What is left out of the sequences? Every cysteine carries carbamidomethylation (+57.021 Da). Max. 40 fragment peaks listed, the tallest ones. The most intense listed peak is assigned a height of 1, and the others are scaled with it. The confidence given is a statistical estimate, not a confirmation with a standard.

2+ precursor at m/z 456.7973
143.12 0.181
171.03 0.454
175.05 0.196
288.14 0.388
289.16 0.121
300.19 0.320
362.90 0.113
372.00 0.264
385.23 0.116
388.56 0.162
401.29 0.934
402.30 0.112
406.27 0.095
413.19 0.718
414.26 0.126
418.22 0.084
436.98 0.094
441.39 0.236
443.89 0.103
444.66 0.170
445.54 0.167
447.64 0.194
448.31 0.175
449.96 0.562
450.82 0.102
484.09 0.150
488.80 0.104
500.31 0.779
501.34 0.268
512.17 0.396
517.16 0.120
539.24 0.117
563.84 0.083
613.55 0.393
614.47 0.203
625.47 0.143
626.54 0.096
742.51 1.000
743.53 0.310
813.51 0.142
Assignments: 175.05 (y1); 288.14 (y2); 401.29 (y3); 500.31 (y4); 613.55 (y5); 742.51 (y6); 372.00 (y6 2+); 813.51 (y7); 171.03 (b2); 300.19 (b3); 413.19 (b4); 512.17 (b5); 625.47 (b6); 143.12 (a2); 385.23 (a4); 447.64 (precursor-H2O 2+); 402.30 (y3 isotope); 414.26 (b4 isotope); 501.34 (y4 isotope); 614.47 (y5 isotope); 743.53 (y6 isotope)
Proposed sequence: VAELVILR
Certainty: 99%
Modified residues: none
Molecular formula: C42H77N11O11
Precursor error: -0.4 ppm
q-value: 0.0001
Source protein: Uncharacterized protein (Tb05.45E22.420, Q57Z37)

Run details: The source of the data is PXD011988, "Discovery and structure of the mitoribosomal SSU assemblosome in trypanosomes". The sample comes from Trypanosoma brucei brucei TREU927. Recorded for this sample: strain: TREU927; material: affinity-purified mitoribosomal small subunit assembly intermediate. Proteolysis: trypsin. Instrument of acquisition: LTQ Orbitrap Elite. Fragments were measured at unit resolution, so match them within 0.5 m/z.